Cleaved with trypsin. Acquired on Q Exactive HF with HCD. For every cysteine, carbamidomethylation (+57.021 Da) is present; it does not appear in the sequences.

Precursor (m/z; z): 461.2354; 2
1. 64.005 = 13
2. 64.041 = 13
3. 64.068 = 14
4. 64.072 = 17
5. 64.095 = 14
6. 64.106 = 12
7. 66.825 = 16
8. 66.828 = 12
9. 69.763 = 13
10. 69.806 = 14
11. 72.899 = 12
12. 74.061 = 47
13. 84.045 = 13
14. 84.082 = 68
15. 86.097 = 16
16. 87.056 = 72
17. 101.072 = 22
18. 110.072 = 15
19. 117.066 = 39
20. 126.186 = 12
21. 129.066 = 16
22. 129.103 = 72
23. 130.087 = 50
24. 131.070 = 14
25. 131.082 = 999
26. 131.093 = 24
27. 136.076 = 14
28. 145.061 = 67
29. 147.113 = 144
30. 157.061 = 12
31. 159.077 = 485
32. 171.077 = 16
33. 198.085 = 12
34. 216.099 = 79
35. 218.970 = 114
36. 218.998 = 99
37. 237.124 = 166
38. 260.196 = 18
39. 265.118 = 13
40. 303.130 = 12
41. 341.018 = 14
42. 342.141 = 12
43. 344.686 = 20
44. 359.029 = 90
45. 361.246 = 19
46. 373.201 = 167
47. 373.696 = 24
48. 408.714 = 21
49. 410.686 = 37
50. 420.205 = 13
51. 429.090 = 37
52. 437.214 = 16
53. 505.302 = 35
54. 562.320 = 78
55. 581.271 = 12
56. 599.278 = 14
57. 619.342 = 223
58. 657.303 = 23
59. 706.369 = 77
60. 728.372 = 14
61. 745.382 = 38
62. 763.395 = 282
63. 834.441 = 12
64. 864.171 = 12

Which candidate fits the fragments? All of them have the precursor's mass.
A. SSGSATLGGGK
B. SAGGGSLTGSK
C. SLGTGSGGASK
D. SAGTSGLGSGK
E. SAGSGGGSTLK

Candidate E: SAGSGGGSTLK.

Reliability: 99%
Marked peaks:
- imm. T, 74.061
- imm. K-NH3, 84.082
- imm. L/I, 86.097
- internal AG-CO, 101.072
- internal GS-CO, 117.066
- internal AG, 129.066
- y1-H2O, 129.103
- y1-NH3, 130.087
- a2, 131.082
- internal GS, 145.061
- y1, 147.113
- b2, 159.077
- b3-H2O, 198.085
- b3, 216.099
- y2, 260.196
- b4, 303.130
- b5-H2O, 342.141
- y8-H2O++, 344.686
- y3, 361.246
- y9-H2O++, 373.201
- y10-H2O++, 408.714
- y5, 505.302
- y6, 562.320
- y7, 619.342
- y8, 706.369
- y9-H2O, 745.382
- y9, 763.395
- y10, 834.441